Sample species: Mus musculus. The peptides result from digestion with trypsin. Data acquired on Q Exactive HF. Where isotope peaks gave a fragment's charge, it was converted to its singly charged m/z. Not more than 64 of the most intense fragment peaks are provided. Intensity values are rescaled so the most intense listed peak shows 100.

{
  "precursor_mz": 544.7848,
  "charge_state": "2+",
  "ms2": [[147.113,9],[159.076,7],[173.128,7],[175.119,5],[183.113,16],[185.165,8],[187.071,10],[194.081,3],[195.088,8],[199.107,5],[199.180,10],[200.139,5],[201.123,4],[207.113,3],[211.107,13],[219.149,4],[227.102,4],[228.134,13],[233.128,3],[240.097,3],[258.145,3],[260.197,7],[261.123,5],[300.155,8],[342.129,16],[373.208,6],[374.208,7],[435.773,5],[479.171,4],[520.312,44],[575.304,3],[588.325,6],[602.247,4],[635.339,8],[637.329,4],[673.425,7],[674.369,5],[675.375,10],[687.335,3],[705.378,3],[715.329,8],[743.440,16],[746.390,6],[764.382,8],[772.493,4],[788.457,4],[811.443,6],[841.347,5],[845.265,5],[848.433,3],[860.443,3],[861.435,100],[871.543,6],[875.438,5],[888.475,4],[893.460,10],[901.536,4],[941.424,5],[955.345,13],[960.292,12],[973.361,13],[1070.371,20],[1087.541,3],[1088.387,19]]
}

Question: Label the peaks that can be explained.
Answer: 147.113 -> y1 +K | 260.197 -> y2 +L | 520.312 -> y4 +PY | 635.339 -> y5 +D | 764.382 -> y6 +E | 861.435 -> y7 +P | 228.134 -> b2 +LN | 211.107 -> b2-NH3 | 200.139 -> a2 | 342.129 -> int. PED | 374.208 -> int. PYL | 602.247 -> int. PEDPY | 715.329 -> int. PEDPYL

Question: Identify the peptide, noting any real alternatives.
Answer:
* LNPEDPYLK | very strong